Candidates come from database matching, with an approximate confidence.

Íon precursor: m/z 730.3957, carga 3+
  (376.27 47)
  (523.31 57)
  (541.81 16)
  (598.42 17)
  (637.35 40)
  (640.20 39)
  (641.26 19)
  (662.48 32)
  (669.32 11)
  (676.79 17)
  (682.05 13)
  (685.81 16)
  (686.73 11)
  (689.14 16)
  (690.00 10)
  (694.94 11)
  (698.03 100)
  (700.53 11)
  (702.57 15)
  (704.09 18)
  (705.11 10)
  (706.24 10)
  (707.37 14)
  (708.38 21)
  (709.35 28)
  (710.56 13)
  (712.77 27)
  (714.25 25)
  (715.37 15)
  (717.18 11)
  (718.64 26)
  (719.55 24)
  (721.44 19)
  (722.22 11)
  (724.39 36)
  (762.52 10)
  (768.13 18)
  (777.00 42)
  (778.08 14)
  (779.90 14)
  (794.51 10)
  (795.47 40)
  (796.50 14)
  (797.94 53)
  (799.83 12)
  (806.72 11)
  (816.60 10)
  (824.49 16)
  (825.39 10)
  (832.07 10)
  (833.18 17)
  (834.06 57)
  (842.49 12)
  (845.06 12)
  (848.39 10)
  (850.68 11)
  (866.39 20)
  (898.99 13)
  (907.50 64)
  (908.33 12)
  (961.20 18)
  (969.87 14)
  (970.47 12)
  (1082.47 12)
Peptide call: IHPMAYQLQLQAASNFK(tmt) (99%)
Calculated mass: 2188.1666 Da; Mass error: -0.6 ppm; Share of listed intensity explained: 45%; Taxon: Homo sapiens
Ion assignments:
| m/z | ion |
|---|---|
| 698.03 | b12++ |
| 907.50 | b16++ |
| 523.31 | y2+ |
| 834.06 | b15++ |
| 376.27 | y1+ |
| 777.00 | b14++ |
| 637.35 | y3+ |
| 795.47 | y5+ |
| 724.39 | y4+ |
| 662.48 | b11++ |
| 866.39 | y6+ |
| 598.42 | b10++ |
| 541.81 | b9++ |
| 707.37 | y4-NH3+ |
| 796.50 | y5+ isotope |
| 970.47 | y15++ |
| 1082.47 | b9+ |

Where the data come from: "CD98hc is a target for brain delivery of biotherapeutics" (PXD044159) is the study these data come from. Sample organism: Homo sapiens. Protease used: trypsin. Recorded with CID fragmentation (instrument: Orbitrap Fusion). Fragment m/z values are accurate only to about 0.5.